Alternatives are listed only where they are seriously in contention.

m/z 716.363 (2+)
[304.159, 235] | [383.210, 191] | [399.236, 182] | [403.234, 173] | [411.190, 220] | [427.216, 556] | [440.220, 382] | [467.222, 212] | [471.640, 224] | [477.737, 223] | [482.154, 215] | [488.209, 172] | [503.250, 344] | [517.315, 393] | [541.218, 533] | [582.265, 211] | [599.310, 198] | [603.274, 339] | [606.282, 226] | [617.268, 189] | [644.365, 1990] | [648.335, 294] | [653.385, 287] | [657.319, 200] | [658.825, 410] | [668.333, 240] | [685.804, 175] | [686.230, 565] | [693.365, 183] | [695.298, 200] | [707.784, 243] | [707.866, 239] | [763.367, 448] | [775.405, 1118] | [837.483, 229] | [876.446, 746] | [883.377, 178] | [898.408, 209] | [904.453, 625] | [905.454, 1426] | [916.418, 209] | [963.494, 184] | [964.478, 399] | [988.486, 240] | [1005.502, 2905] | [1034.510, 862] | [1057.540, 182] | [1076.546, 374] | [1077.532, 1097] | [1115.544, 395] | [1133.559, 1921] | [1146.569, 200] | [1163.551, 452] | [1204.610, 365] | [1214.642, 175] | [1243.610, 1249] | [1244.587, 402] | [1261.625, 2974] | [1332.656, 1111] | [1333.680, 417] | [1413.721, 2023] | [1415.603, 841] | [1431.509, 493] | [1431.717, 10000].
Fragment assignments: 304.159 (y2) | 403.234 (y3) | 503.250 (y8++) | 644.365 (y5) | 657.319 (b8) | 707.866 (p-NH3++) | 775.405 (y6) | 898.408 (b10-H2O) | 904.453 (y7) | 916.418 (b10) | 988.486 (y8-NH3) | 1005.502 (y8) | 1076.546 (y9) | 1115.544 (y10-H2O) | 1133.559 (y10) | 1204.610 (y11) | 1243.610 (y12-H2O) | 1244.587 (y12-NH3) | 1261.625 (y12) | 1332.656 (y13) | 1431.717 (p)
ID: VAGAGATEMQLVER (prob. 99%)
Calculated monoisotopic mass: 1430.7188 Da | Explained intensity: 61% | Cleavages seen: 12 of 13 | Protein's organism: Periconia digitata | Measured neutral mass: 1430.711 Da | Order not fixed by the main ion series: E13-R14

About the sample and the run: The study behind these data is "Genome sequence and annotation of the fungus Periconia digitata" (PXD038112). The sample analysed here came from Periconia digitata. Conditions of this sample: strain: Y3 (CNCM I-4278); material: mycelium. For digestion, trypsin was used. MS/MS acquired on timsTOF Pro.